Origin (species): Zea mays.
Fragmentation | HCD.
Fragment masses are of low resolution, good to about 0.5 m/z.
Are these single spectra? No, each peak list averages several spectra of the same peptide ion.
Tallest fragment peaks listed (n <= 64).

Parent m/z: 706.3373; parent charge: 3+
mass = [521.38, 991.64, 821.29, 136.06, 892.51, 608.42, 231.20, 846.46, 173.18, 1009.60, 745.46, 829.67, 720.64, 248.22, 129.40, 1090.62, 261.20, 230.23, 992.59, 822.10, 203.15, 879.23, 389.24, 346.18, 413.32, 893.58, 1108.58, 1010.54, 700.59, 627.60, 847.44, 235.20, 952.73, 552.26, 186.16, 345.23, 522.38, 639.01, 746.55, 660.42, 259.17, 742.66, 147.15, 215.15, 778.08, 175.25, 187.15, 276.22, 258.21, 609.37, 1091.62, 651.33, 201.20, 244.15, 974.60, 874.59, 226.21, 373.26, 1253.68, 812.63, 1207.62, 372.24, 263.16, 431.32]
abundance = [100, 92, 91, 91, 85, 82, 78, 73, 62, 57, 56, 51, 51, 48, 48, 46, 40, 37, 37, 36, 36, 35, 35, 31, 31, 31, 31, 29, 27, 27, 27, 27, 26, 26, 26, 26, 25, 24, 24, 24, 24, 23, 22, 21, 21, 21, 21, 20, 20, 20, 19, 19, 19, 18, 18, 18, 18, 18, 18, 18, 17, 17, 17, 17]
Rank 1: QFSISDADYVVFHSPYNK
Estimated probability: 99%
Next best: n/a
Modifications: none | Monoisotopic mass: 2115.9902 Da | Matched intensity: 60% | Bonds covered: 13 of 17
Explained peaks: Imm-Y (136.06); y1+ (147.15); y2-NH3+ (244.15); a2+ (248.22); b2-H2O+ (258.21); b2-NH3+ (259.17); y2+ (261.20); b2+ (276.22); b3-H2O+ (345.23); b3-NH3+ (346.18); y6++ (373.26); y4+ (521.38); y4+ isotope (522.38); y5+ (608.42); y5+ isotope (609.37); y10++ (627.60); b6-H2O+ (660.42); prec-H2O+++ (700.59); y12++ (720.64); y6+ (745.46); y6+ isotope (746.55); y13++ (778.08); y14-H2O++ (812.63); y14++ (821.29); b8-H2O+ (846.46); y7-H2O+ (874.59); y7+ (892.51); y7+ isotope (893.58); y8-NH3+ (974.60); y8+ (991.64); y8+ isotope (992.59); y9+ (1090.62); y9+ isotope (1091.62); b11-H2O+ (1207.62); y10+ (1253.68)